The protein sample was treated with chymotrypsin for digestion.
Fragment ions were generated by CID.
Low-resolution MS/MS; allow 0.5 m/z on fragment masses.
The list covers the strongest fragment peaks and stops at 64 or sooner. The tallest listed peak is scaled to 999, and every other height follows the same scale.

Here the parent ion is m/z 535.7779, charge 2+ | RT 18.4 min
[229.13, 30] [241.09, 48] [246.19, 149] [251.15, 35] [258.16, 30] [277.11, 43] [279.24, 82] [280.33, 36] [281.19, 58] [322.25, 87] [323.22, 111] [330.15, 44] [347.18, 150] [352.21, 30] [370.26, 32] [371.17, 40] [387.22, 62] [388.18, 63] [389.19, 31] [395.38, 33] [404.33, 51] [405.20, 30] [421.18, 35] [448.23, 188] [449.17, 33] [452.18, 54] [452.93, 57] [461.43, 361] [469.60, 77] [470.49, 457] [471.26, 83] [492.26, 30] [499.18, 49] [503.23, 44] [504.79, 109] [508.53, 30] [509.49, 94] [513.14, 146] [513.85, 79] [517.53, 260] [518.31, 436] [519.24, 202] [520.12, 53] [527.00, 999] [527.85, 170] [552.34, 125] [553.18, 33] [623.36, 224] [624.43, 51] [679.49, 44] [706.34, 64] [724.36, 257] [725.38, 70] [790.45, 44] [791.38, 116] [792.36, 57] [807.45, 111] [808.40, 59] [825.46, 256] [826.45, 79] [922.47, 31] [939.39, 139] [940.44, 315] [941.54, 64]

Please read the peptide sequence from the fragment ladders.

The precursor at m/z 535.7779 with charge 2+ has a neutral mass of 1069.541 Da.

y series read C-terminus first; origin at water plus a proton (19.018):
y2 246.19: +227.17 = tentatively A + R, or K/Q + V, or L/I + N, order unknown
y3 347.18: +100.99 = T
y4 448.23: +101.05 = T
y5 519.24: +71.01 = A
Remainder from the last y ion to MH+: 551.31 = a stretch of undetermined residues

b series, N-terminal end first, starting from the mass of a proton (1.007):
b2 251.15: +250.14 = tentatively H + L/I, or S + Y, order unknown
b3 352.21: +101.06 = T
b5 552.34: +200.13 = tentatively A + E, or L/I + S, or T + V, order unknown
b6 623.36: +71.02 = A
b7 724.36: +101.00 = T
b8 825.46: +101.10 = T
b9 939.39: +113.93 = N
What remains between the final b ion and the whole peptide (MH+, less water)? 113.15 = L/I

The steps fix <250.14>T<200.13>ATTNL, where a mass stands for residues that they leave open. Any L could be I.

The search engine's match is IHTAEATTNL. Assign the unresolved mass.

IH weighs 250.143, for the gap of 250.14.
AE weighs 200.080, for the gap of 200.13.
Total: 1069.540 Da calculated, 1069.541 Da from the precursor.

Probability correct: 0.99
Assignments: y2-NH3 = 229.13, y2 = 246.19, b2 = 251.15, y3-NH3 = 330.15, y3 = 347.18, b3 = 352.21, y4 = 448.23, y4 isotope = 449.17, b9++ or y9-H2O++ = 470.49, y5 = 519.24, y5 isotope = 520.12, parent-H2O++ = 527.00, b5 = 552.34, b5 isotope = 553.18, b6 = 623.36, b6 isotope = 624.43, b7-H2O = 706.34, b7 = 724.36, b7 isotope = 725.38, b8-H2O = 807.45, b8-H2O isotope = 808.40, b8 = 825.46, b8 isotope = 826.45, b9-NH3 = 922.47, b9 = 939.39, y9-NH3 = 940.44, y9-NH3 isotope = 941.54